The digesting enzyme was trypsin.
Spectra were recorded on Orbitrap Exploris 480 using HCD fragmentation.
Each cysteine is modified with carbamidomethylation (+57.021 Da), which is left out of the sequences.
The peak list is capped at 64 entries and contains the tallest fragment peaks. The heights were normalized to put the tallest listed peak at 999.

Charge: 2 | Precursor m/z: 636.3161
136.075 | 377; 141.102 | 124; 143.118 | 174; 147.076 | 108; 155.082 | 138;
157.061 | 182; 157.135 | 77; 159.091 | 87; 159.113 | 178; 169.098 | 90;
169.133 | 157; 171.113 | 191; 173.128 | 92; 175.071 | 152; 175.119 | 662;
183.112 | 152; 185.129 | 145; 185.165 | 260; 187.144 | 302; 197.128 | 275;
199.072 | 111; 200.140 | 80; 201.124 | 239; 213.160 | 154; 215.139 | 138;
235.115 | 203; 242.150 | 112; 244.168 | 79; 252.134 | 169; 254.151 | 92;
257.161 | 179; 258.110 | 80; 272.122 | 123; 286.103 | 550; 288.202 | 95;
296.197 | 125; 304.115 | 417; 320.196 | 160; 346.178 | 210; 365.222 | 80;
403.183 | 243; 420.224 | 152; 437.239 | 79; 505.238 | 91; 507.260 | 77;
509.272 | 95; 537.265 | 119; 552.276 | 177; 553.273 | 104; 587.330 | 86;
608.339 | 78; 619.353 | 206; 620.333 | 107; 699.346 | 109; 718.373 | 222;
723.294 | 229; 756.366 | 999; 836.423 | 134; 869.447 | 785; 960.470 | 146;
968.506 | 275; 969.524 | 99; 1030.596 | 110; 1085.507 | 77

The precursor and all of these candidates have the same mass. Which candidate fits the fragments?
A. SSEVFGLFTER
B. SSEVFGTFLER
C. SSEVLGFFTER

Choose C, SSEVLGFFTER. How many b and y ions match? 7 for A, 6 for B and 9 for C.

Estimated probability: 0.99
Annotation:
147.076  a2
157.061  b2-18
175.071  b2
175.119  y1
286.103  b3-18
304.115  b3
403.183  b4
552.276  y4
699.346  y5
756.366  y6
869.447  y7
968.506  y8